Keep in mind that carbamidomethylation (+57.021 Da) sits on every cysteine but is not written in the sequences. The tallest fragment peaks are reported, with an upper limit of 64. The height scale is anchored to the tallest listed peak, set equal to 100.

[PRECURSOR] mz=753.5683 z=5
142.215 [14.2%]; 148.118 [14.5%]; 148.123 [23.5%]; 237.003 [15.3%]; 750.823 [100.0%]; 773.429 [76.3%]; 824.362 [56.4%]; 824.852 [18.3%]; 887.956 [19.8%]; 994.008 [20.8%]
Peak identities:
  750.823 b13++
  773.429 y13++
  824.362 b14++
  994.008 y18-NH3++
  887.956 y16++
Proposed peptide: HQCSYLVGSHMAEFLQTGGDPEWLLGLHRAPEK (prob. 60%)
Measured neutral mass: 3762.805 Da

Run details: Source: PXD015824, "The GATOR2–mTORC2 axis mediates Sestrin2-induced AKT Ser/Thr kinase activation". The material is from Homo sapiens. Sample conditions: strain: HepG2; material: cell lysate; extract: anti-Flag pull-down; time: 24 h after adenovirus. Proteins were proteolysed with trypsin. MS/MS on Orbitrap Fusion, fragmentation by HCD.